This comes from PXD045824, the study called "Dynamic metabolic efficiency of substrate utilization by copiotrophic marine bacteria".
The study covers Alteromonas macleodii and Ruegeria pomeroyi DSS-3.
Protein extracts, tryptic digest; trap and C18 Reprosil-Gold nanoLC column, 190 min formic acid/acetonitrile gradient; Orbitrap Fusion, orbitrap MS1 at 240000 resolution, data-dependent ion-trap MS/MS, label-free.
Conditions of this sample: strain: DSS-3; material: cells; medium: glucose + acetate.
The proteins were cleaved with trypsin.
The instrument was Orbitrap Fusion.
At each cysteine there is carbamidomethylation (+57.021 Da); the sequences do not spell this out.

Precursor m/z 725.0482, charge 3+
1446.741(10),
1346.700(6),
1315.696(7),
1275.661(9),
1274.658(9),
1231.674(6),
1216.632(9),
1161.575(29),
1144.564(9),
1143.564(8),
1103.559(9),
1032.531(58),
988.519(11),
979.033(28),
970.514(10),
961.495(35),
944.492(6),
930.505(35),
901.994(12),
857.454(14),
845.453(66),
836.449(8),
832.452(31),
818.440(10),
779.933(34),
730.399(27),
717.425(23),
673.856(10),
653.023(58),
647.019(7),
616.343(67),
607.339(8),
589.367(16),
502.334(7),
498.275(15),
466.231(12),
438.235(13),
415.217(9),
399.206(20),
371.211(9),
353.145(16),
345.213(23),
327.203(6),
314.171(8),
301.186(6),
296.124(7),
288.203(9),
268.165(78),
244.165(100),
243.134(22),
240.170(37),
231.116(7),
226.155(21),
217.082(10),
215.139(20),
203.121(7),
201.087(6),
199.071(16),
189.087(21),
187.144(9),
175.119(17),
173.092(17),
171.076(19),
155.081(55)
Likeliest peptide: ESPGIMVIDKREPGGYVTPK [99%]
Mods: none
Molecular formula: C96H157N25O30S
Calculated mass: 2172.1249 Da
Matched intensity: 61%
Cleavages seen: 12 of 19
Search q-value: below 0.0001
Residues whose order the peaks leave open: E1-S2, K10-E12, P13-G15, Y16-V17, P19-K20
Ions assigned:
y(2): 244.165
internal PGI: 268.165
y(11)++: 616.343
y(15)++: 845.453
y(18)+++: 653.023
internal PG: 155.081
y(17)++: 930.505
y(14)++: 779.933
y(18)++: 979.033
y(13)++: 730.399
y(3): 345.213
y(2)-H2O: 226.155
a(2): 189.087
internal PGIM: 399.206
b(4)-H2O: 353.145
b(2)-H2O: 199.071
internal PGIMV: 498.275
b(5)-H2O: 466.231
y(16)++: 901.994
b(2): 217.082
y(8): 818.440
y(12)++: 673.856
y(18)-NH3++: 970.514
y(15)-H2O++: 836.449
y(5): 607.339
b(3)-H2O: 296.124
internal MV-CO: 203.121
internal MV: 231.116
y(12): 1346.700
y(3)-H2O: 327.203
y(11): 1231.674
Another precursor seems to contribute: ATLEAEDQSTLLR [z=2] - b(2) 173.092, y(1) 175.119, y(2) 288.203, b(4) 415.217, y(4) 502.334, y(5) 589.367, y(6) 717.425, y(7) 832.452, y(8) 961.495, y(9) 1032.531, y(10) 1161.575, y(11) 1274.658